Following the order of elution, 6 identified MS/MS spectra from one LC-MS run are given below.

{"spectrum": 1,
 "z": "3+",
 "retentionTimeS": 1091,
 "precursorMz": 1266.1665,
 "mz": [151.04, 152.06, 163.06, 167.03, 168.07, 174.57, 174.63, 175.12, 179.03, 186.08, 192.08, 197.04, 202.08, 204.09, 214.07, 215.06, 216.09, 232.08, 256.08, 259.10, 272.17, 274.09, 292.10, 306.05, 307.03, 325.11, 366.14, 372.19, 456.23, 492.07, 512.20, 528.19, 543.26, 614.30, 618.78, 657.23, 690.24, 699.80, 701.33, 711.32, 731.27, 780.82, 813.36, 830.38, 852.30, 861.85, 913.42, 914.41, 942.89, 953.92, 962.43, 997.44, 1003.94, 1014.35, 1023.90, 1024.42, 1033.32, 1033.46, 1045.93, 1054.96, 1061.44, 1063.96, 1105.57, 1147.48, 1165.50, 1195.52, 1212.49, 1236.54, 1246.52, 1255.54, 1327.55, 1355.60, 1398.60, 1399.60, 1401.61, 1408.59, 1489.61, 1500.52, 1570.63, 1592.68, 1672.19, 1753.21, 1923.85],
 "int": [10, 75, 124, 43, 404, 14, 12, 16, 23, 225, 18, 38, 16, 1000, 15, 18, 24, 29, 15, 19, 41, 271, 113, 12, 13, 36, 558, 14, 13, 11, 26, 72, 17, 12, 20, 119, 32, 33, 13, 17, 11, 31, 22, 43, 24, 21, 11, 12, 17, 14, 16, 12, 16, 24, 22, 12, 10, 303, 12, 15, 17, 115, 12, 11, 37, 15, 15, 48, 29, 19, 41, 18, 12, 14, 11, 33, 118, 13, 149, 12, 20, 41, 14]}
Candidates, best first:
- NSGLYTC[Carbamidomethyl]QANNSASGHSR with an N-glycan of about 1873 Da, composition not settled: 90%
Ions assigned: y1 175.12, y4 456.23, y5 543.26, y6 614.30, y7 701.33, b2 202.08, b3 259.10, b4 372.19, oxonium HexNAc-2H2O 168.07, oxonium HexNAc-H2O 186.08, oxonium HexNAc 204.09, oxonium NeuAc-H2O 274.09, oxonium NeuAc 292.10, oxonium HexHexNAc 366.14, oxonium Hex2HexNAc 528.19, oxonium HexHexNAcNeuAc 657.23, Y0++ 962.43, Y1++ 1063.96, Y2++ 1165.50, Y3++ 1246.52, Y4++ 1327.55, Y5++ 1408.59

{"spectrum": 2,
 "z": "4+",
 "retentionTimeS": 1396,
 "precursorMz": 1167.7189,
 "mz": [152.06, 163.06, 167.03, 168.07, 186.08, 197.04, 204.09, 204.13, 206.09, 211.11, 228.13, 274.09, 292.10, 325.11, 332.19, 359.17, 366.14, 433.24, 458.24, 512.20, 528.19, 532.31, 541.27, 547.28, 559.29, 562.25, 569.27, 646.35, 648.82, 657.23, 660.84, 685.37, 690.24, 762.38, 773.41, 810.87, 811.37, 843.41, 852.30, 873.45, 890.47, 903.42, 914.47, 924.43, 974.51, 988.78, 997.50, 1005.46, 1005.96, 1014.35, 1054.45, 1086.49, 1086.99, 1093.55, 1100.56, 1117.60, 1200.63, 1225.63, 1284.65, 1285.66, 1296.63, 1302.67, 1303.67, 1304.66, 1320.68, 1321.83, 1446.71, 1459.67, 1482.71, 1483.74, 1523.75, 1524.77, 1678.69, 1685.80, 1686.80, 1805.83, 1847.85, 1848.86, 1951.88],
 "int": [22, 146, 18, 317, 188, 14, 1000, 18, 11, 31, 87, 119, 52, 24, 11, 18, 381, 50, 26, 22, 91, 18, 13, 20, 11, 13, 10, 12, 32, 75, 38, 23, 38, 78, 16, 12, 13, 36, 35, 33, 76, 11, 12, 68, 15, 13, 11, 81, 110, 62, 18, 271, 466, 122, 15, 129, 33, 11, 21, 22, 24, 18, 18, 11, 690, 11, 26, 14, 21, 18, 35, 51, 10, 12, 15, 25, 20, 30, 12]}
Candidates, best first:
- VQPFNVTQGK, glycosylated (about 3550 Da of glycan, composition uncertain): 90%
Ions assigned: y2 204.13, y3 332.19, y4 433.24, y5 532.31, y6 646.35, y8 890.47, b2 228.13, b6 685.37, b8 914.47, y8-NH3 873.45, b2-NH3 211.11, b5-NH3 569.27, oxonium HexNAc-2H2O 168.07, oxonium HexNAc-H2O 186.08, oxonium HexNAc 204.09, oxonium NeuAc-H2O 274.09, oxonium NeuAc 292.10, oxonium HexHexNAc 366.14, oxonium Hex2HexNAc 528.19, oxonium HexHexNAcNeuAc 657.23, Y1++ 660.84, Y2++ 762.38, Y3++ 843.41, Y4++ 924.43, Y5++ 1005.46, Y0 1117.60, Y1 1320.68, Y2 1523.75, Y3 1685.80, Y4 1847.85, PFN internal 359.17, PFNV internal 458.24, PFNVT internal 559.29, Y5++ isotope 1005.96, Y2 isotope 1524.77, Y3 isotope 1686.80, Y4 isotope 1848.86

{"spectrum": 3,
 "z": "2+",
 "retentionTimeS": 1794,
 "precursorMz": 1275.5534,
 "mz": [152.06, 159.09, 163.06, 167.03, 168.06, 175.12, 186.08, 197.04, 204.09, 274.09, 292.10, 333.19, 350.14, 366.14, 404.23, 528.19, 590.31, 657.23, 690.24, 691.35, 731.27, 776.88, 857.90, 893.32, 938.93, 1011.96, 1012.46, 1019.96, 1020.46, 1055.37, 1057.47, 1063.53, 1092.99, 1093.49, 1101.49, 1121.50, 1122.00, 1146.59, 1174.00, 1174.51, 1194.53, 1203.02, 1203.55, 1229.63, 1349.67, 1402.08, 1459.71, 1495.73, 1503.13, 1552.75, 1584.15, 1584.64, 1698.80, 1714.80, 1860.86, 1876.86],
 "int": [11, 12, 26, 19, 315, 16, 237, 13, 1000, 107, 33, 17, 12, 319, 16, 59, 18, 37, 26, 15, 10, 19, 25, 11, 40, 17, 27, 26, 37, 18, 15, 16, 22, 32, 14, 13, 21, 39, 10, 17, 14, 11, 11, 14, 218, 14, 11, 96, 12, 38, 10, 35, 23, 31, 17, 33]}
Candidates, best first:
- VINETWAWK, glycosylated (about 1404 Da of glycan, composition uncertain): 90%
Ions assigned: y2 333.19, y3 404.23, y4 590.31, y5 691.35, oxonium HexNAc-2H2O 168.06, oxonium HexNAc-H2O 186.08, oxonium HexNAc 204.09, oxonium HexHexNAc 366.14, oxonium Hex2HexNAc 528.19, Y2++ 776.88, Y3++ 857.90, Y4++ 938.93, Y5++ 1019.96, Y0 1146.59, Y1 1349.67, Y1+Fuc 1495.73, Y2 1552.75, Y2+Fuc 1698.80, Y3 1714.80, Y4 1876.86, imm W 159.09, Y5++ isotope 1020.46

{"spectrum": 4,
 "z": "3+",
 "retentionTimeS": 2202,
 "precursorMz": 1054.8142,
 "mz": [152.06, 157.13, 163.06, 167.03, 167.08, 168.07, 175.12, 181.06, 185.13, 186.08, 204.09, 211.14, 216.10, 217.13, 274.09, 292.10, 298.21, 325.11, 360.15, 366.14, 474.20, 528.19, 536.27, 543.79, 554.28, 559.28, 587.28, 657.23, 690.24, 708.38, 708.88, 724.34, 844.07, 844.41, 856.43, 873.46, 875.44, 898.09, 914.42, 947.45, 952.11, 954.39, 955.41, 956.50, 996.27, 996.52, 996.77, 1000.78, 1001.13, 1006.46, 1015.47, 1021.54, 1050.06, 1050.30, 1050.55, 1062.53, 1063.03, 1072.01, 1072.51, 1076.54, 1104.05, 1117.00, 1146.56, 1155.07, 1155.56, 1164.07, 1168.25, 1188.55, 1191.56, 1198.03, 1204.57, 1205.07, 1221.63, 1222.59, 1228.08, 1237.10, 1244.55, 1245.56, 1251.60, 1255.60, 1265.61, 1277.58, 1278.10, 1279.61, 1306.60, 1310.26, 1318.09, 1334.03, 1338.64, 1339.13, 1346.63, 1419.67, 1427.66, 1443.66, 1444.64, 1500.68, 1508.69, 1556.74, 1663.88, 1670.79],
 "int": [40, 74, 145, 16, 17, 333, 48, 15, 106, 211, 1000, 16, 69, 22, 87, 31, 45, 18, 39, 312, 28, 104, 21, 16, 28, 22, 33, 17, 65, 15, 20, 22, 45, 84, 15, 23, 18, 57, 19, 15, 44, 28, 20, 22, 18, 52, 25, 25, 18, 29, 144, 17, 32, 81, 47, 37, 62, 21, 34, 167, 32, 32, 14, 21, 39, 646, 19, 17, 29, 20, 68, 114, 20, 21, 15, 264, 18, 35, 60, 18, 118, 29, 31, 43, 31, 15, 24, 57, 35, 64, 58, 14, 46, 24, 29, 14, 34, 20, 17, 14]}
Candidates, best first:
- ALLPFDNLHDDPC[Carbamidomethyl]LLTNR plus an N-glycan near 1038 Da; its composition is open: 90%
Ions assigned: y1 175.12, y7 873.46, b2 185.13, b3 298.21, b9 1021.54, b11 1251.60, b13 1508.69, y7-NH3 856.43, a2 157.13, oxonium HexNAc-2H2O 168.07, oxonium HexNAc-H2O 186.08, oxonium HexNAc 204.09, oxonium HexHexNAc 366.14, oxonium Hex2HexNAc 528.19, Y2+++ 844.07, Y3+++ 898.09, Y4+++ 952.11, Y0++ 1062.53, Y1++ 1164.07, Y1+Fuc++ 1237.10, Y2++ 1265.61, Y2+Fuc++ 1338.64, Y3++ 1346.63, Y4++ 1427.66, LP internal 211.14, TN internal 216.10, PFD internal 360.15, PFDN internal 474.20, PFDNL internal 587.28, PFDNLH internal 724.34, Y2+++ isotope 844.41, Y0++ isotope 1063.03

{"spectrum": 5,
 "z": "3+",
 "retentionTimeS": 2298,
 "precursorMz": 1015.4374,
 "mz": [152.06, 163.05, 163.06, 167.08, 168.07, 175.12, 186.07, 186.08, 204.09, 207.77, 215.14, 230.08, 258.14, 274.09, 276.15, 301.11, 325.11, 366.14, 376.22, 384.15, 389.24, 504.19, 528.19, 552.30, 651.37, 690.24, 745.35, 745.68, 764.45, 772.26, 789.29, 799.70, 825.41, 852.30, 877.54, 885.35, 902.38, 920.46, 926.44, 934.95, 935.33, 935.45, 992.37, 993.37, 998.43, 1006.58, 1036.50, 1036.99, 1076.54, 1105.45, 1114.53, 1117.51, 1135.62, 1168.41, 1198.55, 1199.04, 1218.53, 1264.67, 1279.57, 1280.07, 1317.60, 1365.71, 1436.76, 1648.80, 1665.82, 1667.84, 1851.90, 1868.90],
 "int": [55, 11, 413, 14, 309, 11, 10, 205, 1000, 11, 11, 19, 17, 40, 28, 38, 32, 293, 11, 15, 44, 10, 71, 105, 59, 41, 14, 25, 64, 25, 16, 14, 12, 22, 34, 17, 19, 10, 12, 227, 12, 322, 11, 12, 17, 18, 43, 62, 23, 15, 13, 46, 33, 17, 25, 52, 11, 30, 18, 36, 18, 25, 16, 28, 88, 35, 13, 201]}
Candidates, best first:
- DN[Glycan:HexNAc2Hex6]ATEEEILVYLEK: 90%
Ions assigned: y2 276.15, y3 389.24, y4 552.30, y5 651.37, y6 764.45, y7 877.54, y8 1006.58, y9 1135.62, y10 1264.67, y11 1365.71, y12 1436.76, b2 230.08, b3 301.11, b7 789.29, b8 902.38, b10 1114.53, y2-H2O 258.14, b4-H2O 384.15, b7-NH3 772.26, b8-NH3 885.35, b9-NH3 998.43, oxonium HexNAc-2H2O 168.07, oxonium HexNAc-H2O 186.08, oxonium HexNAc 204.09, oxonium HexHexNAc 366.14, oxonium Hex2HexNAc 528.19, Y3+++ 745.35, Y1++ 934.95, Y2++ 1036.50, Y3++ 1117.51, Y4++ 1198.55, Y5++ 1279.57, Y0 1665.82, Y1 1868.90, LVY internal 376.22, Y3+++ isotope 745.68, Y1++ isotope 935.45, Y2++ isotope 1036.99, Y4++ isotope 1199.04, Y5++ isotope 1280.07

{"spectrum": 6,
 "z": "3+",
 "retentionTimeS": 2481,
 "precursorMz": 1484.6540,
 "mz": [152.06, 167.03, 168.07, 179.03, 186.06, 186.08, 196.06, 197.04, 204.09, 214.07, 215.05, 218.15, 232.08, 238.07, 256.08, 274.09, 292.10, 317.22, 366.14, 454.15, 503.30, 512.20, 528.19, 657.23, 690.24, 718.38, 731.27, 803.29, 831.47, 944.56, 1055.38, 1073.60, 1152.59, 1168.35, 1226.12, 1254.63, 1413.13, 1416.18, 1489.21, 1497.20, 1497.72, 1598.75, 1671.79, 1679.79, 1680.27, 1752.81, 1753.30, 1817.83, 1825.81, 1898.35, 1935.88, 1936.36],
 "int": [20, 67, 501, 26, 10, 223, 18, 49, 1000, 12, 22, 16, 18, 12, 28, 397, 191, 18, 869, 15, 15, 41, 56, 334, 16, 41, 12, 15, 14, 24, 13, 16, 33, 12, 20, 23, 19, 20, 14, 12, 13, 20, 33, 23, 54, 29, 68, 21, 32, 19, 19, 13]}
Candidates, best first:
- VLSN[Glycan:HexNAc4Hex5Fuc1NeuAc2]NSDANLELINTWVAK: 90%
Ions assigned: y2 218.15, y3 317.22, y4 503.30, y6 718.38, y7 831.47, y8 944.56, y9 1073.60, oxonium HexNAc-2H2O 168.07, oxonium HexNAc-H2O 186.08, oxonium HexNAc 204.09, oxonium NeuAc-H2O 274.09, oxonium NeuAc 292.10, oxonium HexHexNAc 366.14, oxonium HexHexNAcFuc 512.20, oxonium Hex2HexNAc 528.19, oxonium HexHexNAcNeuAc 657.23, Y1++ 1152.59, Y4++ 1416.18, Y5++ 1497.20

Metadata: Proteins were subjected to digestion with trypsin. Note that fragmentation was by HCD.